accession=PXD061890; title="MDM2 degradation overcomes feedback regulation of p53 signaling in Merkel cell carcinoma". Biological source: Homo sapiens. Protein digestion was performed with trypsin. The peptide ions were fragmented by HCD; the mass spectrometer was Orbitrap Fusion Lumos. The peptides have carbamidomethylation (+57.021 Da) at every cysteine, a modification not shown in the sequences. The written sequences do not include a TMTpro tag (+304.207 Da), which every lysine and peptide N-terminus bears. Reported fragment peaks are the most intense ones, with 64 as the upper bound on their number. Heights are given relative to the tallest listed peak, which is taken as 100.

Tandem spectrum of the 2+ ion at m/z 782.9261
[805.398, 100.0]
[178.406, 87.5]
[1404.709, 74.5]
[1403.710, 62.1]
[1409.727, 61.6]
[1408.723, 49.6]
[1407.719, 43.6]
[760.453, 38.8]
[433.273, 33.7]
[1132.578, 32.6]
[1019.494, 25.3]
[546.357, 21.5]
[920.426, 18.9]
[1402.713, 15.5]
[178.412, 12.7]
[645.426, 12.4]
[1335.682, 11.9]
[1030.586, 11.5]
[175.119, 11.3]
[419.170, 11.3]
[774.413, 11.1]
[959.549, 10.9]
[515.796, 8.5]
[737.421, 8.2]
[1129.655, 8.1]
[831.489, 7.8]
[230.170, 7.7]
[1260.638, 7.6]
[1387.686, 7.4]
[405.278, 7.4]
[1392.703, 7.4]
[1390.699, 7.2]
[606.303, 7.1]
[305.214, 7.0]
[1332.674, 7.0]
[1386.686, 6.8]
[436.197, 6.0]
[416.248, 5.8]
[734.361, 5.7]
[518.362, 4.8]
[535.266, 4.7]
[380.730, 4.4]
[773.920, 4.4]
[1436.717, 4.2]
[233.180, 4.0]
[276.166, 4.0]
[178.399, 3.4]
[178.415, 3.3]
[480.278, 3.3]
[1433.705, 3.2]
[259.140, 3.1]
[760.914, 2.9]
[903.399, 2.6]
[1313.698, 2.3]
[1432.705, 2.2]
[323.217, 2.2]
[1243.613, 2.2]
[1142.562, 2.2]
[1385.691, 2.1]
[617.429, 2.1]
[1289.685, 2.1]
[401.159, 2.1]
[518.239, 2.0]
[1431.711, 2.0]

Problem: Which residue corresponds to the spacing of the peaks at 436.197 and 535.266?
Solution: Between the peaks lies a gap of 99.069, matching valine (V), for which the residue mass is 99.068.

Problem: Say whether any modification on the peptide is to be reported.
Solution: No, nothing to report.

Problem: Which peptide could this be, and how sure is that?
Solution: QIVDAQAVCTR
Confidence in the match: 99%
Lower-ranked matches: n/a

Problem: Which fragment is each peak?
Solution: 805.398 [y7]; 760.453 [b4]; 433.273 [b1]; 1132.578 [y10]; 1019.494 [y9]; 546.357 [b2]; 920.426 [y8]; 645.426 [b3]; 1030.586 [b7]; 175.119 [y1]; 419.170 [y3-NH3]; 774.413 [parent-NH3++]; 959.549 [b6]; 1129.655 [b8]; 831.489 [b5]; 405.278 [a1]; 606.303 [y5]; 305.214 [tag ion]; 436.197 [y3]; 734.361 [y6]; 518.362 [a2]; 535.266 [y4]; 773.920 [parent-H2O++]; 276.166 [y2]; 259.140 [y2-NH3]; 903.399 [y8-NH3]; 617.429 [a3]; 1289.685 [b9]; 518.239 [y4-NH3]

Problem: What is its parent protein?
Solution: Protein PML (PML, P29590), residues 121 to 131.

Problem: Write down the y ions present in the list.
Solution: y1, y2, y3, y4, y5, y6, y7, y8, y9 and y10.

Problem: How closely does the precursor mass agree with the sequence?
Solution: Calculation gives m/z 782.9255, hence an error of +0.8 ppm.

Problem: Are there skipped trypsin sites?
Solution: Zero missed sites.